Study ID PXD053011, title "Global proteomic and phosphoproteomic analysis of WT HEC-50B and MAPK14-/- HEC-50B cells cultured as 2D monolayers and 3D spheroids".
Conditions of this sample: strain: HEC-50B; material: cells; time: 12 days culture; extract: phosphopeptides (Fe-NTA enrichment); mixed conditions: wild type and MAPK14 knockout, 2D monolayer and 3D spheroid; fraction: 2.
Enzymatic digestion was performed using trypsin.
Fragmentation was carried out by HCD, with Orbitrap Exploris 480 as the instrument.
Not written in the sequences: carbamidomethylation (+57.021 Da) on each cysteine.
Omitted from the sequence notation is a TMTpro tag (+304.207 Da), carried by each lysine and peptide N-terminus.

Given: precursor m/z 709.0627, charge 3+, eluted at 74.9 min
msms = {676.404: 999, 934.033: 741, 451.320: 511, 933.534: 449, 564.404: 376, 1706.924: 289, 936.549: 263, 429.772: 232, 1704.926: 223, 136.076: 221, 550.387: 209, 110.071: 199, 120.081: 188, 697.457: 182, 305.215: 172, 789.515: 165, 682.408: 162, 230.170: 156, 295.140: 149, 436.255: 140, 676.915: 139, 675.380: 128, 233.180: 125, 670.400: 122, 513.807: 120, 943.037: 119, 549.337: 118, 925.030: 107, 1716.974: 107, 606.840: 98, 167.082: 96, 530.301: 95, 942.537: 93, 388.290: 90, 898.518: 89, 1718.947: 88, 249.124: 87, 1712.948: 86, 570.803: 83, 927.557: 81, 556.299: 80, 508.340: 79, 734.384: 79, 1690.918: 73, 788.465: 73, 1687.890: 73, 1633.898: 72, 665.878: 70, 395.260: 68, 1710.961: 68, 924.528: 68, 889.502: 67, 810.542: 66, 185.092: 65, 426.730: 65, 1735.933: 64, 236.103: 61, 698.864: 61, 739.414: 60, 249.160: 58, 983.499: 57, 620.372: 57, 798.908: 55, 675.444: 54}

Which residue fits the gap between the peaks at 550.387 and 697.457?
The spacing comes out at 147.070. That corresponds to phenylalanine (F), residue mass 147.068.

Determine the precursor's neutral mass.
2124.166 Da = 3 × (m/z − 1.00728).

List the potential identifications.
{"MLGS(ph)LRDSALFVK": "99%"}

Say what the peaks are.
- 120.081: immonium F
- 305.215: tag ion
- 436.255: b1
- 451.320: y1
- 530.301: b7-H3PO4++
- 549.337: b2
- 550.387: y2
- 620.372: y8++
- 665.878: b10-H3PO4++
- 675.380: b4-H3PO4
- 676.404: parent-H3PO4+++
- 676.915: y9++
- 697.457: y3
- 739.414: b11-H3PO4++
- 788.465: b5-H3PO4
- 810.542: y4